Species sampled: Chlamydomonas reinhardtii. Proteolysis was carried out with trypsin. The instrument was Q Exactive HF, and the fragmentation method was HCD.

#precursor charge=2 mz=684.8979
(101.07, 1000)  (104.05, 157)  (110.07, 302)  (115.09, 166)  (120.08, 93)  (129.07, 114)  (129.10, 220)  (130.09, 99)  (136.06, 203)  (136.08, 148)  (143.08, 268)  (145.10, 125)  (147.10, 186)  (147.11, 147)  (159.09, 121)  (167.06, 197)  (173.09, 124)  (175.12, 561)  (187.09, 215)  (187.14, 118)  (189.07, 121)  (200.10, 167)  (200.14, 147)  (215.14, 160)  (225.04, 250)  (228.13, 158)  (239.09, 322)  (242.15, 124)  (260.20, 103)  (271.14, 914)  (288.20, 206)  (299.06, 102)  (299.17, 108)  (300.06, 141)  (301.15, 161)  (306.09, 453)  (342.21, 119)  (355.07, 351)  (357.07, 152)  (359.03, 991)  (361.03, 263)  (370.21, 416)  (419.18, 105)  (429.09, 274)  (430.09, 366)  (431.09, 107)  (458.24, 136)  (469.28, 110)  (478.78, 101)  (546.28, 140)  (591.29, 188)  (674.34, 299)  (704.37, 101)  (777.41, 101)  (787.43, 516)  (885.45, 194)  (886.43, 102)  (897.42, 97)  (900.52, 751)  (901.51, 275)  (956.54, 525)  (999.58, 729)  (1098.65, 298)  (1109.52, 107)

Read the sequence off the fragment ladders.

For the precursor at m/z 684.8979 in charge state 2+, the neutral mass is 1367.781 Da.

y series, C-terminal residue first, counted from water plus a proton (19.018):
y1 175.12: +156.10 = R
y2 288.20: +113.08 = L/I
y? 674.34: +386.14 = residues not identified by this step
y? 787.43: +113.09 = L/I
y? 900.52: +113.09 = L/I
y? 999.58: +99.06 = V
y? 1098.65: +99.07 = V
Taking the last y ion from MH+ leaves 270.14 = possibly N + R

b series | from N-terminus | start H+ (1.007):
b2 143.08: +142.07 = a gap consistent with A + A
b3 271.14: +128.06 = Q
b4 370.21: +99.07 = V
b5 469.28: +99.07 = V

So far the sequence reads {142.07}QVVLL{386.14}LR, with masses in place of the unread parts. Leu and Ile weigh the same, so both are written L.

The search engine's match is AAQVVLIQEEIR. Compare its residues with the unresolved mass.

142.07: AA, 142.074 by calculation
386.14: QEE, 386.144 by calculation
Its calculated mass is 1367.777 Da, and the precursor gives 1367.781.

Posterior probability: 0.99
Matched peaks:
imm. Q 101.07
b3 271.14
y7 900.52
y8 999.58
y1 175.12
y6 787.43
b4 370.21
y5 674.34
y9 1098.65
b2 143.08
y2 288.20
a2 115.09
a4 342.21
b5 469.28
internal AQV 299.17